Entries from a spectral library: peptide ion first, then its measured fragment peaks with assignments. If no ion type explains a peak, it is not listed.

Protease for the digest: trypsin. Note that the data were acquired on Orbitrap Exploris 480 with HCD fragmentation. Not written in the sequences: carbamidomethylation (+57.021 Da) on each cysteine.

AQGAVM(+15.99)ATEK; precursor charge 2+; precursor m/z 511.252
"822.4034","1000" y8
"758.4038","581" y8-CH4SO
"200.1030","529" b2
"183.0764","523" b2-NH3
"129.1023","375" y1-H2O
"147.1130","197" y1
"694.3455","168" y6
"595.2767","163" y5
"466.7277","161" y9-H2O++
"257.1245","138" b3
"933.4356","112" y9-NH3
"448.2416","103" y4
"765.3790","101" y7
"403.1911","92" y8-NH3++
"102.0550","88" Imm-E
"130.0865","79" y1-NH3
"630.3462","69" y6-CH4SO
"804.3854","67" y8-H2O
"377.2036","65" y3
"531.2781","61" y5-CH4SO
"101.0712","57" Imm-Q
"172.1083","56" a2
"339.1664","54" y6-NH3++
"240.0980","47" b3-NH3
"328.1624","45" b4
"276.1562","41" y2
"701.3819","33" y7-CH4SO
Posterior probability: 99%

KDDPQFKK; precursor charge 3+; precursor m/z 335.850
"129.1023","1000" y1-H2O
"324.1973","727" y5++
"342.1295","582" b3-NH3
"359.1561","458" b3
"147.1129","298" y1
"226.1184","236" b2-H2O
"422.2779","228" y3
"130.0863","203" y1-NH3
"120.0808","202" Imm-F
"533.3085","170" y4-NH3
"330.1747","161" precursor-NH3+++
"647.3876","133" y5
"550.3353","116" y4
"275.2079","94" y2
"456.2082","92" b4
"101.1073","91" a1
"101.0708","88" Imm-Q
"439.2240","87" y7++
"315.6824","75" y5-NH3++
"341.1465","70" b3-H2O
"227.1021","53" b2-NH3
"430.7121","46" y7-NH3++
"532.3257","46" y4-H2O
"244.1293","44" b2
"381.7110","41" y6++
Posterior probability: 99%

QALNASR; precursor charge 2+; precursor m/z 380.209
"371.2037","1000" precursor-H2O++
"447.2310","592" y4
"560.3148","527" y5
"333.1881","278" y3
"175.1189","244" y1
"430.2019","201" y4-NH3
"182.0924","200" b2-H2O
"631.3511","188" y6
"172.1080","136" a2
"262.1512","133" y2
"101.0708","101" a1
"228.1342","96" int. LN
"183.0763","77" b2-NH3
"543.2867","76" y5-NH3
"272.1477","71" y5-NH3++
"158.0925","67" y1-NH3
"200.1030","65" b2
"157.1337","54" int. AL-CO
"296.1602","39" b3-NH3
"295.1765","37" b3-H2O
"245.1252","32" y2-NH3
"280.6616","31" y5++
"112.0871","29" Imm-R-NH3
"186.0873","25" int. NA
"480.2562","22" b5-H2O
"481.2432","22" b5-NH3
"185.1283","21" int. AL
"313.1872","21" b3
Posterior probability: 99%

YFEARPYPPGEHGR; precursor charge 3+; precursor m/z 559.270
"136.0757","1000" Imm-Y
"120.0808","911" Imm-F
"683.3365","632" y12++
"756.8708","516" y13++
"652.3163","471" y6
"283.1441","348" a2
"175.1189","295" y1
"927.4297","225" b7
"110.0713","219" Imm-H
"618.8162","207" y11++
"232.1404","149" y2
"375.1885","146" y7++
"555.2642","103" y5
"102.0550","102" Imm-E
"899.4427","101" a7
"326.6620","91" y6++
"369.1993","91" y3
"749.3680","85" y7
"311.1417","79" b2
"561.2793","74" b9++
Posterior probability: 99%

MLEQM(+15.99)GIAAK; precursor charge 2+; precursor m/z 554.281
"217.1368","1000" a2
"863.4279","522" y8
"129.1022","292" y1-H2O
"104.0528","264" Imm-M
"147.1128","222" y1
"799.4307","199" y8-CH4SO
"245.1318","173" b2
"289.1873","167" y3
"734.3865","155" y7
"459.2920","152" y5
"130.0863","118" y1-NH3
"976.5145","113" y9
"606.3259","104" y6
"201.1236","96" y2-NH3
"374.1738","86" b3
"717.3666","84" y7-NH3
Posterior probability: 99%

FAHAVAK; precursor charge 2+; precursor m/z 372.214
"120.0808","1000" Imm-F
"263.1606","739" y5++
"129.1023","535" y1-H2O
"110.0713","494" Imm-H
"147.1128","417" y1
"525.3145","375" y5
"191.1178","365" a2
"298.6792","358" y6++
"130.0863","314" y1-NH3
"388.2551","287" y4
"209.1033","255" int. AH
"596.3516","237" y6
"379.2087","216" int. AHAV
"356.1716","205" b3
"427.2090","196" b4
"218.1498","170" y2
"308.1719","152" int. HAV
"526.2769","139" b5
"317.2185","120" y3
"219.1126","111" b2
"280.1406","86" int. AHA
"200.1392","49" y2-H2O
"363.2069","48" precursor-H2O++
"143.1181","46" int. AV-CO
"498.2837","45" a5
"181.1082","45" int. AH-CO
"171.1126","41" int. AV
"338.1615","35" b3-H2O
"399.2124","32" a4
"242.1500","27" int. AVA
"101.1073","20" Imm-K
Posterior probability: 99%